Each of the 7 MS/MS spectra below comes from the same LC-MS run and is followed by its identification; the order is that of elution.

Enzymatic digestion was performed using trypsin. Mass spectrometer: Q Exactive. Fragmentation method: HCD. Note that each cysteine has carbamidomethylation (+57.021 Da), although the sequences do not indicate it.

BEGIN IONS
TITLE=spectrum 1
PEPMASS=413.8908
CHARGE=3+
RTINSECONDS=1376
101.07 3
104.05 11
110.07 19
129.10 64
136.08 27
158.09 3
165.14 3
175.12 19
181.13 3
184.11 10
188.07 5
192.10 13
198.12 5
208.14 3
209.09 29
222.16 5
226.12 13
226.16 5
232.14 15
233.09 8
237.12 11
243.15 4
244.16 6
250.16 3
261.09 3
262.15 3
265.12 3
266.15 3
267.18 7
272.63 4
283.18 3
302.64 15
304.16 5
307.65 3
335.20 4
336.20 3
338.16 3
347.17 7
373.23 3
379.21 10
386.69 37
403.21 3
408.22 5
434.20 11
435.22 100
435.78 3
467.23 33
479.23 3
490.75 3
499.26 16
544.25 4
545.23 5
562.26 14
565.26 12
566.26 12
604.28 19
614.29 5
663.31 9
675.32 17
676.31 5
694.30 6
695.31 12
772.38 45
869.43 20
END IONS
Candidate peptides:
1) NKKPPAHYER [confident, 99%]
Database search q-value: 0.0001
Residues whose order the peaks leave open: N1-K2
Annotated peaks: immonium H at 110.07 | immonium Y at 136.08 | y1-NH3 at 158.09 | y1 at 175.12 | b2-NH3 at 226.12 | internal-KP at 226.16 | b2 at 243.15 | internal-PPA at 266.15 | b5^2 at 283.18 | y4^2 at 302.64 | y2 at 304.16 | y5^2 at 338.16 | y6^2 at 386.69 | internal-PPAH at 403.21 | parent-NH3^3 at 408.22 | y7^2 at 435.22 | y3 at 467.23 | y8-NH3^2 at 490.75 | y8^2 at 499.26 | y4 at 604.28 | y5 at 675.32 | y6 at 772.38 | y7 at 869.43

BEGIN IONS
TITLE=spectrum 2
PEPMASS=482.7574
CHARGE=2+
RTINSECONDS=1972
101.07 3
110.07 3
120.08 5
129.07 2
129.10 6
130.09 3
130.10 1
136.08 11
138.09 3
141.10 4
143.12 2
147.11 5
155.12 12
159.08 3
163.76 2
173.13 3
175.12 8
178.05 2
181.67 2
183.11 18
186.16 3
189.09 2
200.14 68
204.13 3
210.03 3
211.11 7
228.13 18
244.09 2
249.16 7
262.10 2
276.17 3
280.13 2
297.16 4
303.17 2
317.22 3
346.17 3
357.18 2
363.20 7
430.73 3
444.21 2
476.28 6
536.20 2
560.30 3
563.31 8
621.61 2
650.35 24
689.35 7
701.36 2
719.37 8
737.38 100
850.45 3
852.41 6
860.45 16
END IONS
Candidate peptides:
1) NLSSSLSTR [confident, 99%]
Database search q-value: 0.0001
Residues whose order the peaks leave open: N1-L2
Annotated peaks: y1 at 175.12 | internal-ST at 189.09 | a2 at 200.14 | b2-NH3 at 211.11 | b2 at 228.13 | internal-SSS-H2O at 244.09 | internal-SSS at 262.10 | y2 at 276.17 | b3-H2O at 297.16 | y3-NH3 at 346.17 | y3 at 363.20 | y4 at 476.28 | y5 at 563.31 | y6 at 650.35 | b7 at 689.35 | y7-H2O at 719.37 | y7 at 737.38

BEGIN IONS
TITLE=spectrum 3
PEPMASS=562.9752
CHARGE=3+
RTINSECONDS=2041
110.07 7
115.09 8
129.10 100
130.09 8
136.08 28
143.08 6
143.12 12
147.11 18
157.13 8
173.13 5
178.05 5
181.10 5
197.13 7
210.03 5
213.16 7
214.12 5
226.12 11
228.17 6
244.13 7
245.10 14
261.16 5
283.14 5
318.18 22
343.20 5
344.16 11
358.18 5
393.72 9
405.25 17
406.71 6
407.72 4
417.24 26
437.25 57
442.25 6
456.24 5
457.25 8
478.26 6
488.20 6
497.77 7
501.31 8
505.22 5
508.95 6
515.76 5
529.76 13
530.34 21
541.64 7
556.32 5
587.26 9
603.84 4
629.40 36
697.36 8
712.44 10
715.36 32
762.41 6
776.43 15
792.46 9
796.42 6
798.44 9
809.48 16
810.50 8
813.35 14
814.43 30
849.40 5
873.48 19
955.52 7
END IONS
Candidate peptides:
1) VKDKEDVPM(+15.99)VLVGNK [confident, 99%]
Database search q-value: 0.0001
Residues whose order the peaks leave open: V1-K2, K4-D6, V10-L11
Annotated peaks: y1-H2O at 129.10 | y1-NH3 at 130.09 | y1 at 147.11 | internal-VP at 197.13 | internal-VL at 213.16 | b2 at 228.17 | y2-NH3 at 244.13 | internal-PM(+15.99) at 245.10 | y2 at 261.16 | y3 at 318.18 | b3 at 343.20 | internal-VPM(+15.99) at 344.16 | b6^2 at 358.18 | y8-CH4SO^2 at 405.25 | b7^2 at 407.72 | y4 at 417.24 | y8^2 at 437.25 | b8^2 at 456.24 | internal-PM(+15.99)VL at 457.25 | y9-NH3^2 at 478.26 | internal-DKED at 488.20 | b9^2 at 529.76 | parent-CH4SO^3 at 541.64 | internal-PM(+15.99)VLV at 556.32 | y6 at 629.40 | b6-H2O at 697.36 | y7-CH4SO at 712.44 | b6 at 715.36 | y7 at 776.43 | b7-H2O at 796.42 | y8-CH4SO at 809.48 | b7 at 814.43 | y8 at 873.48 | y9-NH3 at 955.52

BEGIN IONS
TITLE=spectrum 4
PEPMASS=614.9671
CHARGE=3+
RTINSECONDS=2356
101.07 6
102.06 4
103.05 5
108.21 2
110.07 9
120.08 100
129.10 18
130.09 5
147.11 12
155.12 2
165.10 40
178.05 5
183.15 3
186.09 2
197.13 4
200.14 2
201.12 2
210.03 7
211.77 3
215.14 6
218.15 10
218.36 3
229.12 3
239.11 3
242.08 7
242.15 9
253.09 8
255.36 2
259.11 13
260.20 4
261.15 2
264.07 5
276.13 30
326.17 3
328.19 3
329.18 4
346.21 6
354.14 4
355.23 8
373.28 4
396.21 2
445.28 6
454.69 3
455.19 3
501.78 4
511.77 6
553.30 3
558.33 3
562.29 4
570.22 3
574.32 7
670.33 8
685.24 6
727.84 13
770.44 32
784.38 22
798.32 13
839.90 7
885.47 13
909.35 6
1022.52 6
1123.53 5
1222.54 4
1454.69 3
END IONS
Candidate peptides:
1) FQIDSETHDPVEVQAK [confident, 99%]
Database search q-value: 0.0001
Residues whose order the peaks leave open: F1-Q2, S5-E6, P10-V11
Annotated peaks: immonium Q at 101.07 | immonium E at 102.06 | immonium H at 110.07 | immonium F at 120.08 | y1-H2O at 129.10 | y1-NH3 at 130.09 | y1 at 147.11 | internal-PV at 197.13 | y2-H2O at 200.14 | y2-NH3 at 201.12 | y2 at 218.15 | internal-ID at 229.12 | internal-TH at 239.11 | internal-QI at 242.15 | internal-HD at 253.09 | b2-NH3 at 259.11 | b2 at 276.13 | internal-PVE at 326.17 | y6-H2O^2 at 328.19 | y3-NH3 at 329.18 | y3 at 346.21 | internal-THD at 354.14 | y4 at 445.28 | internal-SETH at 455.19 | y9^2 at 511.77 | internal-PVEVQ at 553.30 | y10^2 at 562.29 | y5 at 574.32 | y12^2 at 670.33 | y13^2 at 727.84 | y7 at 770.44 | y14^2 at 784.38 | y8 at 885.47 | y9 at 1022.52

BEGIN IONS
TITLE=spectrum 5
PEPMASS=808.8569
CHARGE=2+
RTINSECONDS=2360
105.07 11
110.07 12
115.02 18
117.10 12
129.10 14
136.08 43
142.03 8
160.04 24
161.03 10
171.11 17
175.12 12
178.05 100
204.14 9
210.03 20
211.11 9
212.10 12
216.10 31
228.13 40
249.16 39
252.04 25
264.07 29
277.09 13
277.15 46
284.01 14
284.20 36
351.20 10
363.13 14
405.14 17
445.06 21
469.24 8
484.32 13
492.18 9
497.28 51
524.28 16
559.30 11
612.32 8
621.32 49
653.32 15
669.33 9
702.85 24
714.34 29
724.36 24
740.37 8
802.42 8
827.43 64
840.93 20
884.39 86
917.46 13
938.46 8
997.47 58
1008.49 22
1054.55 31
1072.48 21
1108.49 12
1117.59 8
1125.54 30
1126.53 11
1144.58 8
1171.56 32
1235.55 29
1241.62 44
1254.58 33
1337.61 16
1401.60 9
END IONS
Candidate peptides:
1) SQM(+15.99)EQICAETFTR [confident, 99%]
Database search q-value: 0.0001
Residues whose order the peaks leave open: S1-Q2, T10-T12
Annotated peaks: y1 at 175.12 | b2 at 216.10 | b3 at 363.13 | internal-QM(+15.99)E at 405.14 | b4 at 492.18 | y4 at 524.28 | y5 at 653.32 | y6 at 724.36 | y7 at 884.39 | y8 at 997.47 | y9-NH3 at 1108.49 | y9 at 1125.54 | y10 at 1254.58 | y11-CH4SO at 1337.61 | y11 at 1401.60
Probably mixed in: VALVYGQM(+15.99)NEPPGAR, 2+, precursor 809.41. Ions: b2 at 171.11 | b3 at 284.20 | y5 at 497.28 | y7 at 740.37 | y10 at 1072.48 | y11 at 1235.55

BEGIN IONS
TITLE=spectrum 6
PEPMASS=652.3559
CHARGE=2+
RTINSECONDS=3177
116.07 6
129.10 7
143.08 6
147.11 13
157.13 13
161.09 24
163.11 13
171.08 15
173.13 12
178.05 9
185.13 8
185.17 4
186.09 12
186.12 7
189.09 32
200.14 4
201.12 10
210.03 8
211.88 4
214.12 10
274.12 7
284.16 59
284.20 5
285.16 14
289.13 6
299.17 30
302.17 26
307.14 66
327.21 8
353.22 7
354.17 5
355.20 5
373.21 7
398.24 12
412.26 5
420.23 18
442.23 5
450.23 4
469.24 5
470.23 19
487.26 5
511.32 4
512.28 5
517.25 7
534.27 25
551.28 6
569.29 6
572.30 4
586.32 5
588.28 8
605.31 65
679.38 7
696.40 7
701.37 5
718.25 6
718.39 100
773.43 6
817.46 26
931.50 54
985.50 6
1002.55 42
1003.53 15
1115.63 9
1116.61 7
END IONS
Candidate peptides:
1) TSLANVIANICK [confident, 99%]
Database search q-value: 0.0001
Residues whose order the peaks leave open: T1-S2
Annotated peaks: y1-H2O at 129.10 | y1 at 147.11 | internal-LA-CO at 157.13 | a2 at 161.09 | b2-H2O at 171.08 | internal-SL-CO at 173.13 | internal-LA at 185.13 | internal-AN at 186.09 | internal-NV-CO at 186.12 | b2 at 189.09 | internal-SL at 201.12 | internal-NV at 214.12 | internal-IC at 274.12 | b3-H2O at 284.16 | internal-VIA at 284.20 | internal-ANV at 285.16 | y2-H2O at 289.13 | internal-LAN at 299.17 | b3 at 302.17 | y2 at 307.14 | internal-NVI at 327.21 | b4-H2O at 355.20 | b4 at 373.21 | internal-LANV at 398.24 | internal-IANI at 412.26 | y3 at 420.23 | b5-H2O at 469.24 | b5-NH3 at 470.23 | b5 at 487.26 | y4-NH3 at 517.25 | y4 at 534.27 | b6-NH3 at 569.29 | b6 at 586.32 | y5-NH3 at 588.28 | y5 at 605.31 | y6-NH3 at 701.37 | y6 at 718.39 | y7 at 817.46 | y8 at 931.50 | y9 at 1002.55 | y10 at 1115.63

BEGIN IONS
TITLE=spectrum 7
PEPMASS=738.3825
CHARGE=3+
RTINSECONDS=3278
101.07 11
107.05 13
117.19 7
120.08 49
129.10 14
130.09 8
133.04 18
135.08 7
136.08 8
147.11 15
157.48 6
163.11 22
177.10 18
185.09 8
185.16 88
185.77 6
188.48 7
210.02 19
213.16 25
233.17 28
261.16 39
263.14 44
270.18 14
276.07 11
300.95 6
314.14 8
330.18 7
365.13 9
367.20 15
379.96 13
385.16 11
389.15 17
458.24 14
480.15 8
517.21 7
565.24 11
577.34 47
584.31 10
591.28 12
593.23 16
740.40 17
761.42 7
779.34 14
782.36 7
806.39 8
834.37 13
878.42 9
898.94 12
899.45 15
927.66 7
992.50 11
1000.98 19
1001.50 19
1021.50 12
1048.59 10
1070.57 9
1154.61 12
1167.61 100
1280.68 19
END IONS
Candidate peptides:
1) VLGFCDLQLPSDKYPIGYK [confident, 99%]
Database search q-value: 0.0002
Residues whose order the peaks leave open: V1-L2, C5-D6, L7-Q8, S11-K13, P15-I16, G17-Y18
Annotated peaks: immonium Q at 101.07 | immonium F at 120.08 | y1-H2O at 129.10 | y1-NH3 at 130.09 | immonium C(cam) at 133.04 | immonium Y at 136.08 | y1 at 147.11 | internal-PS at 185.09 | a2 at 185.16 | b2 at 213.16 | b3 at 270.18 | internal-CD at 276.07 | internal-GFC at 365.13 | y3 at 367.20 | internal-CDL at 389.15 | internal-GFCD at 480.15 | internal-CDLQ at 517.21 | y5 at 577.34 | y10^2 at 584.31 | internal-PSDKY at 591.28 | y6 at 740.40 | y13^2 at 761.42 | y15^2 at 898.94 | y15^2 M+1 at 899.45 | y17-NH3^2 at 992.50 | y17^2 at 1000.98 | y9 at 1070.57 | y10 at 1167.61 | y11 at 1280.68